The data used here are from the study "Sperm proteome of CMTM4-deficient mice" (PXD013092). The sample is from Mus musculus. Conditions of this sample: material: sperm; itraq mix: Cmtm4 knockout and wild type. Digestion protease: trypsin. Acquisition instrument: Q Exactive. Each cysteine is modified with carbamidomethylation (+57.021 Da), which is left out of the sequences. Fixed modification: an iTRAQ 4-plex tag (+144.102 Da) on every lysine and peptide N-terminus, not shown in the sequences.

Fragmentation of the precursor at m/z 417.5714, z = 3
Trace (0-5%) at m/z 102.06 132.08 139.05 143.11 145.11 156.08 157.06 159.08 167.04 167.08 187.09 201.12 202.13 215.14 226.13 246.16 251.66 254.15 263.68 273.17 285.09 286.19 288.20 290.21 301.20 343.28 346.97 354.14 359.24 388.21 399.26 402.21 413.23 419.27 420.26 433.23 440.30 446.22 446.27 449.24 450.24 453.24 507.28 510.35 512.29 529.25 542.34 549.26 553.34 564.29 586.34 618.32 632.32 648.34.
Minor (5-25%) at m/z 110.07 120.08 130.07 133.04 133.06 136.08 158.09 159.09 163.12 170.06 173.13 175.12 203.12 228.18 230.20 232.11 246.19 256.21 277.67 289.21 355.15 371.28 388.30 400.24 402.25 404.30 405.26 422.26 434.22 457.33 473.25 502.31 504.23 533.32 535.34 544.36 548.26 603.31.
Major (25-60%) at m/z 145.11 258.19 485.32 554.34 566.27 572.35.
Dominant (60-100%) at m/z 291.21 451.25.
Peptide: LLNSLDCK
Probability: 98%
Runners-up: none close
Chemical formula: C48[13C]6H95N13[15N]2O16S
Calculated mass: 1249.6944 Da
Precursor error: -1.6 ppm
Intensity explained: 58%
Order not fixed by the main ion series: none
Labelled peaks:
  291.21 y1
  451.25 y2
  485.32 b3
  566.27 y3
  554.34 b4-H2O
  572.35 b4
  145.11 whole tag
  258.19 b1
  371.28 b2
  544.36 a4
  548.26 y3-H2O
  230.20 a1
  173.13 internal SL-CO
  457.33 a3
  434.22 y2-NH3
  133.04 C(cam) immonium
  433.23 y2-H2O
  226.13 y2²⁺
  201.12 internal SL
  343.28 a2